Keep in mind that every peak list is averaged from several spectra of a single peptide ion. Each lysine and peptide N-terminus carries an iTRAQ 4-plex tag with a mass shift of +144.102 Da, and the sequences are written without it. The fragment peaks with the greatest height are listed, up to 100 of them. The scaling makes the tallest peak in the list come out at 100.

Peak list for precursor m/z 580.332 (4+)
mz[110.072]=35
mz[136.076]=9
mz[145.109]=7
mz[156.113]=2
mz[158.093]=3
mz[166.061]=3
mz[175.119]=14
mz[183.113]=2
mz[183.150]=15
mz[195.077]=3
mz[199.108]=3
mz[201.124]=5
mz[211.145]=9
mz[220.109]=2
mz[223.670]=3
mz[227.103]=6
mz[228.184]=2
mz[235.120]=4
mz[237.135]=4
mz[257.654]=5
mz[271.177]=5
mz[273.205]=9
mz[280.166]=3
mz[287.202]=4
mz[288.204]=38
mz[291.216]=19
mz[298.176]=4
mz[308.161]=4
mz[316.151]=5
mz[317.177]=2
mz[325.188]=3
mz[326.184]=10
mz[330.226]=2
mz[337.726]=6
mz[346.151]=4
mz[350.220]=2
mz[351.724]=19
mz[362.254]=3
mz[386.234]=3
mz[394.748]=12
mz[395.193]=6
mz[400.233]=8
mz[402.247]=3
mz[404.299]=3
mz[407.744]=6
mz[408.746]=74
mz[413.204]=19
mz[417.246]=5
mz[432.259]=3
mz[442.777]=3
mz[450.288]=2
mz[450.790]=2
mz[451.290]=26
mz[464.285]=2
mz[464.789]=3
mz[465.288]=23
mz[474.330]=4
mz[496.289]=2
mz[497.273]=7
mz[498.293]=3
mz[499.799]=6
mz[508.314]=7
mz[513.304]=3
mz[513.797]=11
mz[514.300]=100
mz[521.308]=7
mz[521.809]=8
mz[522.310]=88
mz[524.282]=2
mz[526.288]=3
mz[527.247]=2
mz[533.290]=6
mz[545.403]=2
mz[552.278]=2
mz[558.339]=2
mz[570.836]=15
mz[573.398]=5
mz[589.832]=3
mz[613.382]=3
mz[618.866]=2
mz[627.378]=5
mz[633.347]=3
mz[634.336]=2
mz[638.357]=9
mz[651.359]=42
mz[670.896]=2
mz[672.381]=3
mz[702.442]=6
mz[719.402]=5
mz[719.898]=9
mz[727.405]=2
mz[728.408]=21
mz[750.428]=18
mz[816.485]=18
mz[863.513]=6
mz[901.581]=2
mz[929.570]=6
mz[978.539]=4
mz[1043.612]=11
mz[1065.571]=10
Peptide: GKVENINPLSDIVHPELR
Conf.: very high
Lower-ranked matches: n/a
Cleavages seen: 16 of 17 | Source protein: P-type sodium-transporting ATPase4 (ATP4, A0A143ZZK9) | Position in protein: 1094-1111 | Taxon: Plasmodium falciparum | Order not fixed by the main ion series: G1-K2
Ion assignments:
110.072,Imm-H
145.109,tag ion
158.093,y1-NH3
175.119,y1
183.113,int. LS-H2O
183.150,int. PL-CO
199.108,int. PE-CO
201.124,int. LS
211.145,int. PL
227.103,int. PE
235.120,int. HP
237.135,int. VH
257.654,y4²⁺
271.177,y2-NH3
280.166,int. PLS-H2O
287.202,b3²⁺
288.204,y2
298.176,int. PLS
316.151,int. LSD
317.177,y5-H2O²⁺
325.188,int. INP
326.184,y5²⁺
350.220,int. IVH
351.724,b4²⁺
408.746,b5²⁺
413.204,int. PLSD
417.246,y3
432.259,y7²⁺
465.288,b6²⁺
474.330,b2
496.289,y4-H2O
497.273,y4-NH3
513.304,b7-H2O²⁺
513.797,b7-NH3²⁺
514.300,y4
522.310,b7²⁺
524.282,y9-H2O²⁺
526.288,int. PLSDI
533.290,y9²⁺
545.403,a3
570.836,b8²⁺
573.398,b3
589.832,y10²⁺
618.866,b9-NH3²⁺
627.378,b9²⁺
633.347,y5-H2O
634.336,y5-NH3
638.357,y11²⁺
651.359,y5
670.896,b10²⁺
702.442,b4
719.402,b11-H2O²⁺
719.898,b11-NH3²⁺
728.408,b11²⁺
750.428,y6
816.485,b5
863.513,y7
901.581,a6
929.570,b6
978.539,y8
1043.612,b7
1065.571,y9

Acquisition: Species sampled: Plasmodium falciparum. Peptides were fragmented with HCD.